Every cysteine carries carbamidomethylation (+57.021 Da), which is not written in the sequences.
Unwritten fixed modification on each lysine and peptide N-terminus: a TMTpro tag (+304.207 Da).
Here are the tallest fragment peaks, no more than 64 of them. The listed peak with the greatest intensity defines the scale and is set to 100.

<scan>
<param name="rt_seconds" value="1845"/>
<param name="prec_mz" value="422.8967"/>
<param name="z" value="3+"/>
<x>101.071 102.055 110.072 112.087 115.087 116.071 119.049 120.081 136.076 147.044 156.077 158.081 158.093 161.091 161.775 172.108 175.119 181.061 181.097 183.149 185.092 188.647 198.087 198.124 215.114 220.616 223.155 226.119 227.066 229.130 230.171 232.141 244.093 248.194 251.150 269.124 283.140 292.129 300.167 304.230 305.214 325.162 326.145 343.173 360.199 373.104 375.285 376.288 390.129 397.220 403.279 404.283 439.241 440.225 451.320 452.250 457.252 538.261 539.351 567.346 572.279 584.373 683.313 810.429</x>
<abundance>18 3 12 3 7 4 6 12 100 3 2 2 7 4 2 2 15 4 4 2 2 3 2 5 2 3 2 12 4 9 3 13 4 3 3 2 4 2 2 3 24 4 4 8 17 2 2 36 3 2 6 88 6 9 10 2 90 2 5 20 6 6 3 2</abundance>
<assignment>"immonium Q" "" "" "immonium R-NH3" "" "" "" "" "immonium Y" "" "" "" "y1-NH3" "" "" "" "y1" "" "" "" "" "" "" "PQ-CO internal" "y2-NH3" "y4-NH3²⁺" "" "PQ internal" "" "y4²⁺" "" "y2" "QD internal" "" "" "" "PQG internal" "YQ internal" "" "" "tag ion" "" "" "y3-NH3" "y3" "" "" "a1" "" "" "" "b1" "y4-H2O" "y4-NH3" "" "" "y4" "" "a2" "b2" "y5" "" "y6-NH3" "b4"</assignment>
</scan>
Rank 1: VYQDPQGR (confidence 99%)
Molecular formula: C49[13C]7H88N14[15N]2O17
Precursor error: -0.5 ppm
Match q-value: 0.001
Taxon: Homo sapiens
Cleavage: one end was not made by the enzyme

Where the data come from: Origin (species): Homo sapiens. Experimental condition: strain: PC3; fraction: 5. Proteolysis: trypsin. The spectra come from Q Exactive, and fragmentation was by HCD.